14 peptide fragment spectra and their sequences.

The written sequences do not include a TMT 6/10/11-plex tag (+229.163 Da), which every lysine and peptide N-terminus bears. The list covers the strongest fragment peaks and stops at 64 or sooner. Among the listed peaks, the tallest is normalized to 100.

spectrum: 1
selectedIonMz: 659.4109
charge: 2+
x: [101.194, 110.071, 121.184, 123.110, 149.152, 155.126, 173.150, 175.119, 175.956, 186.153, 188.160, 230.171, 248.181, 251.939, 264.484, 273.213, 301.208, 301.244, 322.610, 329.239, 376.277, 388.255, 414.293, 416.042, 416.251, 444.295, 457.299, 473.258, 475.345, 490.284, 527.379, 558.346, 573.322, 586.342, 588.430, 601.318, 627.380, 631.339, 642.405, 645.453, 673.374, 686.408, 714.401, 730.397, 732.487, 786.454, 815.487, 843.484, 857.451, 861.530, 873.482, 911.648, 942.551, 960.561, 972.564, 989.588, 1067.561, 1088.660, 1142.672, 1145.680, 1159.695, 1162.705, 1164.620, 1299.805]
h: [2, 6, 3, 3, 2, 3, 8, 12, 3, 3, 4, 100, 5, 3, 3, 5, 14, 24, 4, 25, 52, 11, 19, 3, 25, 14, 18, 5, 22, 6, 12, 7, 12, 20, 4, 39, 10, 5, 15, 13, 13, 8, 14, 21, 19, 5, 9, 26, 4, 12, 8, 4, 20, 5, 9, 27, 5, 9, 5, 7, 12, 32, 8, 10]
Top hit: VQESGIVK, firm
Calculated mass: 1316.8069 Da
Mass error: +0.2 ppm
Neutral mass: 1316.807 Da
Fragment matches: {"whole tag": 230.171, "a1": 301.244, "b1": 329.239, "y1": 376.277, "b2": 457.299, "y2": 475.345, "a3": 558.346, "b3": 586.342, "y3": 588.430, "y4": 645.453, "b4": 673.374, "b5": 730.397, "y5": 732.487, "a6": 815.487, "b6": 843.484, "y6": 861.530, "b7": 942.551, "y7-NH3": 972.564, "y7": 989.588}

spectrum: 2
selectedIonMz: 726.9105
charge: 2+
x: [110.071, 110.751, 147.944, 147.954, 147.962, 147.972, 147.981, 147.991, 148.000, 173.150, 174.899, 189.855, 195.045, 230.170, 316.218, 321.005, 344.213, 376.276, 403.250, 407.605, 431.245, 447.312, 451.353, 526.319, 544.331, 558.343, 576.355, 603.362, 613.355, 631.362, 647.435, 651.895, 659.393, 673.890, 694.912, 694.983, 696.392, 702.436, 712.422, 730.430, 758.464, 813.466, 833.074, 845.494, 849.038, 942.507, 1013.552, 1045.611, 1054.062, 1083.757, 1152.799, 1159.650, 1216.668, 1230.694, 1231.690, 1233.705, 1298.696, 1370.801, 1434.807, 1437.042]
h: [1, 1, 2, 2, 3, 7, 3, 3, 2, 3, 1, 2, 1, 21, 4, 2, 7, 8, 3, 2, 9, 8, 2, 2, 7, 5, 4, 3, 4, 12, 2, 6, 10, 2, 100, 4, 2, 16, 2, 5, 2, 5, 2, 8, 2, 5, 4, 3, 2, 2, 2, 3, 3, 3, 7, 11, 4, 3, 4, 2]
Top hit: NSLSVM[+15.9949]EAK, firm
Calculated mass: 1451.8060 Da
Mass error: +0.3 ppm
Neutral mass: 1451.806 Da
Fragment matches: {"whole tag": 230.170, "a1": 316.218, "b1": 344.213, "y1": 376.276, "a2": 403.250, "b2": 431.245, "y2": 447.312, "b3-H2O": 526.319, "b3": 544.331, "y3-H2O": 558.343, "y3": 576.355, "a4": 603.362, "b4-H2O": 613.355, "b4": 631.362, "y4-CH4SO": 659.393, "parent-CH4SO++": 694.912, "a5": 702.436, "b5-H2O": 712.422, "b5": 730.430, "y5-CH4SO": 758.464, "b6-CH4SO": 813.466, "y6-CH4SO": 845.494, "b7-CH4SO": 942.507, "b8-CH4SO": 1013.552, "y8-CH4SO": 1045.611}

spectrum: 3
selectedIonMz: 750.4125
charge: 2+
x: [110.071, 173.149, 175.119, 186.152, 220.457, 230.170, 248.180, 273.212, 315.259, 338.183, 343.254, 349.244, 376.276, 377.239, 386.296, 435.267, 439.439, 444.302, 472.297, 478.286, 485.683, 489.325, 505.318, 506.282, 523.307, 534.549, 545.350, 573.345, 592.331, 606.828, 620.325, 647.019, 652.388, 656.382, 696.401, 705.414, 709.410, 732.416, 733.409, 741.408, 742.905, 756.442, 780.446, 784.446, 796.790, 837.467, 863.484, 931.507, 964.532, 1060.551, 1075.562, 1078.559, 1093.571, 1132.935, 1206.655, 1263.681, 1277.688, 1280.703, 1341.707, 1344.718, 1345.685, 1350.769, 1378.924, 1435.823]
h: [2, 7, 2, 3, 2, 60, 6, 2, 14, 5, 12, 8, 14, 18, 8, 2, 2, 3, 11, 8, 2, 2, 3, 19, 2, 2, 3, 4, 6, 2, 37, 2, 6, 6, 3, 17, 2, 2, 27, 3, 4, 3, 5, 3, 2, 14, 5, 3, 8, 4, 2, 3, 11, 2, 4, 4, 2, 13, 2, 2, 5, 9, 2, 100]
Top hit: IETM[+15.9949]QFEK, good
Calculated mass: 1498.8107 Da
Mass error: -0.2 ppm
Neutral mass: 1498.810 Da
Fragment matches: {"whole tag": 230.170, "a1": 315.259, "b1": 343.254, "y1": 376.276, "a2": 444.302, "b2": 472.297, "y2": 505.318, "a3": 545.350, "b3": 573.345, "y3": 652.388, "b4-CH4SO": 656.382, "parent-H2O++": 741.408, "y4": 780.446, "b5-CH4SO": 784.446, "y5-CH4SO": 863.484, "b6-CH4SO": 931.507, "y6-CH4SO": 964.532, "b7-CH4SO": 1060.551, "y7-CH4SO": 1093.571}

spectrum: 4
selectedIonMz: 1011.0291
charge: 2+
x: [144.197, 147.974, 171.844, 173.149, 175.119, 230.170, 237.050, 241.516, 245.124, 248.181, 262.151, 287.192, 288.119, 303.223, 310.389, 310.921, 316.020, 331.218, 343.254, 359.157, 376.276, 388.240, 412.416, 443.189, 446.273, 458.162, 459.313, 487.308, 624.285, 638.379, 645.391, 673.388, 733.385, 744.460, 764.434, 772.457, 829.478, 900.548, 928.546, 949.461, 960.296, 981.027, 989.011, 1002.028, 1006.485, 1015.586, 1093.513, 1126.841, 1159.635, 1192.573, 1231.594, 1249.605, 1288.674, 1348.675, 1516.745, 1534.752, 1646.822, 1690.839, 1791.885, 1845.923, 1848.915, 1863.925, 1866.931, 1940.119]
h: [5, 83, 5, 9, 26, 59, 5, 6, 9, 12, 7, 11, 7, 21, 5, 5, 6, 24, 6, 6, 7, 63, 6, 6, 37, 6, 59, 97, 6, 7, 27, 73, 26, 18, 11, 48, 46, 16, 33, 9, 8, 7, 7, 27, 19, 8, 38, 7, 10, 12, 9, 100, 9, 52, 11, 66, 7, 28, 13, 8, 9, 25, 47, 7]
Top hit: TGVWVGVSGSEASEALSR, firm
Calculated mass: 2020.0428 Da
Mass error: +0.4 ppm
Neutral mass: 2020.044 Da
Fragment matches: {"y1": 175.119, "whole tag": 230.170, "y2-NH3": 245.124, "y2": 262.151, "internal SEA": 288.119, "a1": 303.223, "b1": 331.218, "internal ASEA": 359.157, "b2": 388.240, "y4": 446.273, "a3": 459.313, "b3": 487.308, "a4": 645.391, "b4": 673.388, "y7": 733.385, "a5": 744.460, "b5": 772.457, "b6": 829.478, "a7": 900.548, "b7": 928.546, "y9": 949.461, "parent-H2O++": 1002.028, "y10": 1006.485, "b8": 1015.586, "y11": 1093.513, "b10": 1159.635, "y12": 1192.573, "y13-H2O": 1231.594, "y13": 1249.605, "b11": 1288.674, "y14": 1348.675, "y15-H2O": 1516.745, "y15": 1534.752, "b15": 1646.822, "y17": 1690.839}

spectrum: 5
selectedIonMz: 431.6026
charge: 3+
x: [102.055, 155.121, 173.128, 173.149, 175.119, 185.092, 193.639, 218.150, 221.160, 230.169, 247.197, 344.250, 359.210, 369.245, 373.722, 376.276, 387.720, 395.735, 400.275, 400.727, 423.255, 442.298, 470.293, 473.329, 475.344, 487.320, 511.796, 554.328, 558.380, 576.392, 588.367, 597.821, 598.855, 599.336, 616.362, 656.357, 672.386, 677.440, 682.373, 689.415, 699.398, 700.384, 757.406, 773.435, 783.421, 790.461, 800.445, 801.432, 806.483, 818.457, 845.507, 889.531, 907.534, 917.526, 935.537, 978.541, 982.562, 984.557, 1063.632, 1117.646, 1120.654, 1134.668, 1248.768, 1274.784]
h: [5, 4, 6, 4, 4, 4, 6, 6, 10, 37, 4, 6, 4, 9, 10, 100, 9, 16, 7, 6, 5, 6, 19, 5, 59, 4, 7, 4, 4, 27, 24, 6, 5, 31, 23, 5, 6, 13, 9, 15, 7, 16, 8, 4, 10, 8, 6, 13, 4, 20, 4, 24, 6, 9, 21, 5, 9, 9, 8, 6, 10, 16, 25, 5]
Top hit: RTETTVK, firm
Calculated mass: 1291.7865 Da
Mass error: -0.4 ppm
Neutral mass: 1291.786 Da
Fragment matches: {"immonium E": 102.055, "b1++": 193.639, "whole tag": 230.169, "b4++": 359.210, "y1": 376.276, "b5-H2O++": 400.727, "b2-NH3": 470.293, "y2": 475.344, "b2": 487.320, "y3-H2O": 558.380, "y3": 576.392, "a3": 588.367, "b3-NH3": 599.336, "b3": 616.362, "y4": 677.440, "b4-H2O": 699.398, "b4-NH3": 700.384, "a5": 790.461, "b5-H2O": 800.445, "b5-NH3": 801.432, "y5": 806.483, "b5": 818.457, "a6": 889.531, "y6": 907.534, "b6": 917.526}

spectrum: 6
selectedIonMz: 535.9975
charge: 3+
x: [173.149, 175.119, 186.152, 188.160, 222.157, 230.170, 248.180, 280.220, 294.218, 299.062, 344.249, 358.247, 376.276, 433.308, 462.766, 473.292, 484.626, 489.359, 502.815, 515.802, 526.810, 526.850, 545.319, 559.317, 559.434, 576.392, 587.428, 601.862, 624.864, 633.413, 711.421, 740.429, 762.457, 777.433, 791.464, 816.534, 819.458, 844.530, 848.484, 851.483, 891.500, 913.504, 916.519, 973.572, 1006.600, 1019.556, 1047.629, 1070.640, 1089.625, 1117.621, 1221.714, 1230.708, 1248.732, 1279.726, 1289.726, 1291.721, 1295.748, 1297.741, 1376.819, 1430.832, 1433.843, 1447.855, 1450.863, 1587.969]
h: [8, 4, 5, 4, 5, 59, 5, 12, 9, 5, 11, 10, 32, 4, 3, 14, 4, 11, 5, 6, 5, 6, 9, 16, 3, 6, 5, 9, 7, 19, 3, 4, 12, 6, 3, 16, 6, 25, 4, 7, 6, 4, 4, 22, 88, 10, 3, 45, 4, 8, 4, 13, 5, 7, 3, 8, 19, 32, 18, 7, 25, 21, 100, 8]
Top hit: KQEEGSLK, firm
Calculated mass: 1604.9706 Da
Mass error: +0.0 ppm
Neutral mass: 1604.971 Da
Fragment matches: {"whole tag": 230.170, "b1++": 294.218, "b2++": 358.247, "y1": 376.276, "y2": 489.359, "b5++": 515.802, "b6++": 559.317, "a1": 559.434, "y3": 576.392, "b1": 587.428, "y4": 633.413, "y5": 762.457, "a3": 816.534, "b3": 844.530, "y6": 891.500, "b4": 973.572, "y7": 1019.556, "a6": 1089.625, "b6": 1117.621, "b7": 1230.708}

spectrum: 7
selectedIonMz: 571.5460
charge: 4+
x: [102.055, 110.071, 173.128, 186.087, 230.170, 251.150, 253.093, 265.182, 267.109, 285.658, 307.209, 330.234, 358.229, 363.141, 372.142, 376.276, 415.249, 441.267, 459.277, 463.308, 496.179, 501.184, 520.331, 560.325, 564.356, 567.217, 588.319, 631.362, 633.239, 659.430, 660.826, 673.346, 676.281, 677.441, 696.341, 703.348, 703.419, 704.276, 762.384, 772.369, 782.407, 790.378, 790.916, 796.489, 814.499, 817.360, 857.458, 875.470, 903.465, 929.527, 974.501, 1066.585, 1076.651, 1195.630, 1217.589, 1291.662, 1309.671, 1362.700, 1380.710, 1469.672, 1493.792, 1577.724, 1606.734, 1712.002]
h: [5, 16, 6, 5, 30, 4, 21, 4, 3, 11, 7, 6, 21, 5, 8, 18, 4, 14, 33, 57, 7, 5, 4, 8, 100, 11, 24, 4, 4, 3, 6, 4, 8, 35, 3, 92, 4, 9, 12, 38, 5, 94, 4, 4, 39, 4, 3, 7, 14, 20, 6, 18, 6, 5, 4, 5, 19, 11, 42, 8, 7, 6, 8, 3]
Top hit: QTEDSLANEHDHLTSK, firm
Calculated mass: 2282.1544 Da
Mass error: +0.2 ppm
Neutral mass: 2282.155 Da
Fragment matches: {"immonium E": 102.055, "immonium H": 110.071, "internal AN": 186.087, "whole tag": 230.170, "internal HL": 251.150, "internal HD": 253.093, "internal EH": 267.109, "a1": 330.234, "b1": 358.229, "y1": 376.276, "b2-H2O": 441.267, "b2": 459.277, "y2": 463.308, "internal NEHD": 496.179, "a3": 560.325, "y3": 564.356, "b3": 588.319, "y4-H2O": 659.430, "y4": 677.441, "b4": 703.348, "a5": 762.384, "b5-H2O": 772.369, "y12-NH3++": 782.407, "b5": 790.378, "y12++": 790.916, "y5-H2O": 796.489, "y5": 814.499, "a6": 875.470, "b6": 903.465, "y6": 929.527, "b7": 974.501, "y7": 1066.585, "y8": 1195.630, "b9": 1217.589, "y9-H2O": 1291.662, "y9": 1309.671, "y10-H2O": 1362.700, "y10": 1380.710, "b11": 1469.672, "y11": 1493.792, "b12": 1606.734}

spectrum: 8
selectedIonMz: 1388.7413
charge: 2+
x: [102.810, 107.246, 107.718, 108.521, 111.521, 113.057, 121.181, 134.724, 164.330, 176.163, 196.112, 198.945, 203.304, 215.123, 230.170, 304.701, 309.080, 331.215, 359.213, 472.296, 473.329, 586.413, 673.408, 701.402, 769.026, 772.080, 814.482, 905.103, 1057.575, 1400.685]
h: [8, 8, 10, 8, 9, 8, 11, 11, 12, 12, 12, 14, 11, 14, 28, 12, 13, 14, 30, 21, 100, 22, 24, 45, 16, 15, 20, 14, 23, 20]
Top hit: EITQIQDNNDITYADLNLPK, good
Calculated mass: 2775.4696 Da
Mass error: -0.6 ppm
Neutral mass: 2775.468 Da
Fragment matches: {"whole tag": 230.170, "a1": 331.215, "b1": 359.213, "b2": 472.296, "y2": 473.329, "y3": 586.413, "a4": 673.408, "b4": 701.402, "b5": 814.482, "b7": 1057.575, "b10": 1400.685}

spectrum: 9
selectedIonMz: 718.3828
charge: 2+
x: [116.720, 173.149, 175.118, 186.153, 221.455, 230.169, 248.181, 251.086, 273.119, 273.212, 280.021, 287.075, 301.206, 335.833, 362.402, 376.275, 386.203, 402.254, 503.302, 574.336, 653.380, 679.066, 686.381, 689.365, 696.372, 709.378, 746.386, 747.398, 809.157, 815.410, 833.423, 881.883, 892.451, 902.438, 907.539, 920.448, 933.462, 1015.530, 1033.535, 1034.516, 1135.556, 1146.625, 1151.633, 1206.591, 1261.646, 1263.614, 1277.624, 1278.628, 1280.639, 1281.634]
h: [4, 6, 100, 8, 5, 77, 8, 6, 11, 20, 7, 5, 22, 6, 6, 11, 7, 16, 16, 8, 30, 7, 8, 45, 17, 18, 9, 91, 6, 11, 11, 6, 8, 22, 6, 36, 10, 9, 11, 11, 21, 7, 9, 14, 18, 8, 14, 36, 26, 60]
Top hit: ATTADGSSILDR, firm
Calculated mass: 1434.7517 Da
Mass error: -0.5 ppm
Neutral mass: 1434.751 Da
Fragment matches: {"y1": 175.118, "whole tag": 230.169, "y2-NH3": 273.119, "a1": 273.212, "b1": 301.206, "y3-NH3": 386.203, "b2": 402.254, "b3": 503.302, "b4": 574.336, "b5": 689.365, "parent-H2O++": 709.378, "b6": 746.386, "y7": 747.398, "b7-H2O": 815.410, "b7": 833.423, "a8": 892.451, "b8-H2O": 902.438, "b8": 920.448, "y9": 933.462, "b9-H2O": 1015.530, "b9": 1033.535, "y10": 1034.516, "y11": 1135.556, "b10": 1146.625, "b11": 1261.646}

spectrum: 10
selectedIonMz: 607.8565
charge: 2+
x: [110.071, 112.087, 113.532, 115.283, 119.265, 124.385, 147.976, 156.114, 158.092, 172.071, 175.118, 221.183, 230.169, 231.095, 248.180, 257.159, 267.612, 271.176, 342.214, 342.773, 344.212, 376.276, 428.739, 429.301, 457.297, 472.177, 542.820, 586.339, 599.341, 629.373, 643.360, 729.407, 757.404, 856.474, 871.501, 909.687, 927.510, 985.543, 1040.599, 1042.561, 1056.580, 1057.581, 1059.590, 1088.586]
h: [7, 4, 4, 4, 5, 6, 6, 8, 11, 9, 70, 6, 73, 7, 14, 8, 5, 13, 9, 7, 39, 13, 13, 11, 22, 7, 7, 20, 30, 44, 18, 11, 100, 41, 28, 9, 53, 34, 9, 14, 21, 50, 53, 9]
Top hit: NLEGNVALR, firm
Calculated mass: 1213.6982 Da
Mass error: +0.2 ppm
Neutral mass: 1213.698 Da
Fragment matches: {"immonium R-NH3": 112.087, "y1-NH3": 158.092, "internal GN": 172.071, "y1": 175.118, "whole tag": 230.169, "y2-NH3": 271.176, "y3-NH3": 342.214, "b1": 344.212, "a2": 429.301, "b2": 457.297, "b3": 586.339, "parent-NH3++": 599.341, "y6": 629.373, "b4": 643.360, "a5": 729.407, "b5": 757.404, "b6": 856.474, "y8": 871.501, "b7": 927.510, "b8": 1040.599}

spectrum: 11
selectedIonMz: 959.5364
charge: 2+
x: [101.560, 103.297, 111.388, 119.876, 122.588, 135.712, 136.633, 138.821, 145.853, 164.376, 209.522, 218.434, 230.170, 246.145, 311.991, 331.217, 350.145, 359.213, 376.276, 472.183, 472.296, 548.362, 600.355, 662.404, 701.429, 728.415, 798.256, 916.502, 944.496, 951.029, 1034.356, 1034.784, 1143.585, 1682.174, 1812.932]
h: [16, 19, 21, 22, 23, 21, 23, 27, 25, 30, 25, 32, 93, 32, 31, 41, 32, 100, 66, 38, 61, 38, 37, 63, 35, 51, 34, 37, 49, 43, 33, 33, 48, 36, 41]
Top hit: ELQQSEAQINTAK, firm
Calculated mass: 1917.0573 Da
Mass error: +0.5 ppm
Neutral mass: 1917.058 Da
Fragment matches: {"whole tag": 230.170, "a1": 331.217, "b1": 359.213, "y1": 376.276, "b2": 472.296, "y3": 548.362, "b3": 600.355, "y4": 662.404, "b4": 728.415, "b6": 944.496, "parent-NH3++": 951.029, "b8": 1143.585}

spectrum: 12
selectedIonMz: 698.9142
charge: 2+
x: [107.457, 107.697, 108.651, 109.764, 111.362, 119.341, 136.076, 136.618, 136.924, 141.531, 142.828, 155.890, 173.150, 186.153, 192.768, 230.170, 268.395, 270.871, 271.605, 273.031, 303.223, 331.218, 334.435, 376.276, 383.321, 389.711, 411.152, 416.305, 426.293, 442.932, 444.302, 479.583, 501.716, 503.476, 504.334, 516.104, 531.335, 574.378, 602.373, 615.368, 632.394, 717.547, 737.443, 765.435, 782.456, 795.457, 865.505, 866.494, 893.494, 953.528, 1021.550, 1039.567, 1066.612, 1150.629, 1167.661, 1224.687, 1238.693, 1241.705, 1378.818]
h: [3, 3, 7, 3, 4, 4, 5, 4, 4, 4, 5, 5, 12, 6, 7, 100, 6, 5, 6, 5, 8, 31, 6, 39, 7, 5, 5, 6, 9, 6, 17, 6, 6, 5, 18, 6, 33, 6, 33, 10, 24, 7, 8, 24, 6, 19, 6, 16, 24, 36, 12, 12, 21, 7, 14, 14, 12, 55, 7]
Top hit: TLSAYQQK, firm
Calculated mass: 1395.8128 Da
Mass error: +0.8 ppm
Neutral mass: 1395.814 Da
Fragment matches: {"immonium Y": 136.076, "whole tag": 230.170, "a1": 303.223, "b1": 331.218, "y1": 376.276, "a2": 416.305, "b2-H2O": 426.293, "b2": 444.302, "y2": 504.334, "b3": 531.335, "a4": 574.378, "b4": 602.373, "y3-NH3": 615.368, "y3": 632.394, "a5": 737.443, "b5": 765.435, "y4": 795.457, "a6": 865.505, "y5": 866.494, "b6": 893.494, "y6": 953.528, "b7": 1021.550, "y7": 1066.612}

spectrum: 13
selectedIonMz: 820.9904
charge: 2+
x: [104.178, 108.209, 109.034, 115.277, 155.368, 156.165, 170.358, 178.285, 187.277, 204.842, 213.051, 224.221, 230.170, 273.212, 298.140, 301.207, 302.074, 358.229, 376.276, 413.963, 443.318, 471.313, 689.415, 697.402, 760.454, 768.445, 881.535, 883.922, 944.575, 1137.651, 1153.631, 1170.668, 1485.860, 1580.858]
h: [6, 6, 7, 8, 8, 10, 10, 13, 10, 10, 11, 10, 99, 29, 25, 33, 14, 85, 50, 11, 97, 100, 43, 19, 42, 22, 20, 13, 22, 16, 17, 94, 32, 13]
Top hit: AGLPEALAGQQK, firm
Calculated mass: 1639.9663 Da
Mass error: -0.0 ppm
Neutral mass: 1639.966 Da
Fragment matches: {"whole tag": 230.170, "a1": 273.212, "internal PEA": 298.140, "b1": 301.207, "b2": 358.229, "y1": 376.276, "a3": 443.318, "b3": 471.313, "y4": 689.415, "b5": 697.402, "y5": 760.454, "b6": 768.445, "b7": 881.535, "y7": 944.575, "b10": 1137.651, "y9": 1170.668}

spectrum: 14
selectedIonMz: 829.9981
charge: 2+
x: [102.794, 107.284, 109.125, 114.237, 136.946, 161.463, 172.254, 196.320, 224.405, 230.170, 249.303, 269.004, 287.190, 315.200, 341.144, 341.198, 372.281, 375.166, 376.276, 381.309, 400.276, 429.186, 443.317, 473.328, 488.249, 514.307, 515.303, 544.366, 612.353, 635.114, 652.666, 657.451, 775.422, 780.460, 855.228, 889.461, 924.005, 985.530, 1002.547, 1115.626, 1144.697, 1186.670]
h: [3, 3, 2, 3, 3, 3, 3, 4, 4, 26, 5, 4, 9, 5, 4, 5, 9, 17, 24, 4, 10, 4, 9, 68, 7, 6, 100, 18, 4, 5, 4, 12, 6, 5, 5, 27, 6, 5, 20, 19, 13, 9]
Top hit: GLDPYNILAPK, firm
Calculated mass: 1657.9809 Da
Mass error: +0.5 ppm
Neutral mass: 1657.982 Da
Fragment matches: {"whole tag": 230.170, "b1": 287.190, "a2": 372.281, "internal PYN": 375.166, "y1": 376.276, "b2": 400.276, "y2": 473.328, "internal PYNI": 488.249, "b3": 515.303, "y3": 544.366, "b4": 612.353, "y4": 657.451, "b5": 775.422, "b6": 889.461, "b7-NH3": 985.530, "b7": 1002.547, "b8": 1115.626, "y8": 1144.697, "b9": 1186.670}

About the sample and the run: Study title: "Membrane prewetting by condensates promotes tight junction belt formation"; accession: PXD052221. The sample was prepared from Canis lupus familiaris. The proteins had been digested by trypsin. Acquisition was done on Orbitrap Fusion Lumos.